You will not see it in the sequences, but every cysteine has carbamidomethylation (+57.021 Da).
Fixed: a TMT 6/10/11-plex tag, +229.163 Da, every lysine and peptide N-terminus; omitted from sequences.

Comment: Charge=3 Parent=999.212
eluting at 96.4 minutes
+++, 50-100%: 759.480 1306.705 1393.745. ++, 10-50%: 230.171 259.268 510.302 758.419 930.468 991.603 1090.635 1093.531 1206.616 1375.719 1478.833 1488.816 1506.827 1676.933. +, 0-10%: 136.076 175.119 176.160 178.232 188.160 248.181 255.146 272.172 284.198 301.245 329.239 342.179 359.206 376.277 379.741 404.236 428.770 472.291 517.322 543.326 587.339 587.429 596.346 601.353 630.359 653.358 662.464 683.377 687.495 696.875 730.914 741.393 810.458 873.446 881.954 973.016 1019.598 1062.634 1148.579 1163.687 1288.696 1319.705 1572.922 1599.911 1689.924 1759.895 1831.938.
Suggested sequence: KGDPYATDSLLGLLYGDQSAISPR (0.99)
Theoretical neutral mass: 2994.6068 Da
Matched intensity: 74%
Bonds covered: 22 of 23
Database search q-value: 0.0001
From protein: Aspartokinase 1 (dapG, Q04795)
Organism: Bacillus subtilis
Observed mass: 2994.614 Da
Order not shown by the fragments: G2-D3
Peak labels:
* 759.48 = b3
* 1306.71 = b8
* 1393.75 = b9
* 1093.53 = y10
* 1506.83 = b10
* 930.47 = y9
* 1090.64 = b6
* 758.42 = y7
* 1488.82 = b10-H2O
* 1206.62 = y11
* 1676.93 = b12
* 230.17 = tag ion
* 991.60 = a5
* 1478.83 = a10
* 510.30 = b5^2
* 1062.63 = a6
* 596.35 = b7^2
* 1288.70 = b8-H2O
* 810.46 = b11^2
* 359.21 = y3
* 136.08 = Imm-Y
* 272.17 = y2
* 587.43 = b1
* 255.15 = y2-NH3
* 630.36 = y6
* 175.12 = y1
* 873.45 = y8
* 1019.60 = b5
* 741.39 = y7-NH3
* 1319.71 = y12
* 342.18 = y3-NH3
* 587.34 = b7-H2O^2
* 284.20 = LLG internal
* 543.33 = y5
* 472.29 = y4
* 1689.92 = y16
* 428.77 = b4^2

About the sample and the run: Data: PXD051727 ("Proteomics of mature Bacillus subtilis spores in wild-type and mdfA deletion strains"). Species sampled: Bacillus subtilis PY79. Sample details: strain: PY79; material: mature spores; extract: high pH reversed-phase peptide fraction; fraction: 6. The digestion used trypsin. The experiment used Orbitrap Fusion as its mass spectrometer.